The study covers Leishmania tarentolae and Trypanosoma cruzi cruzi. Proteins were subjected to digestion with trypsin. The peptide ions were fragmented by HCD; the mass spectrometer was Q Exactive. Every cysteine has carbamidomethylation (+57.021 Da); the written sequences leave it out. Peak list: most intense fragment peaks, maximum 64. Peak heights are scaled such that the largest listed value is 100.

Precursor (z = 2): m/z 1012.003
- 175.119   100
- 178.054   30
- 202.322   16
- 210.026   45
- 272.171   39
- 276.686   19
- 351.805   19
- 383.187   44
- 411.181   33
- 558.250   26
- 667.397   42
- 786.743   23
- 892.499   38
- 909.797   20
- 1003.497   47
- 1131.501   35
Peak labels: 175.119: y1 +R, 272.171: y2 +P, 667.397: y6, 892.499: y8 +PQ, 1131.501: b9, 1003.497: precursor-NH3 2+
Peptide call: SPYREMVMHPQPNLAPR
Estimated probability: 0.90
Alternatives: none in contention
Mods: none
Formula: C88H139N27O24S2
Calculated mass: 2021.9928 Da
Intensity explained: 52%
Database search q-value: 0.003
Source protein: Ubiquitin-like domain-containing protein (LtaPh_2522800, A0A640KJV3)
Protein positions: 199-215
Observed mass: 2021.991 Da
Order not fixed by the main ion series: S1-H9, P10-Q11, P12-A15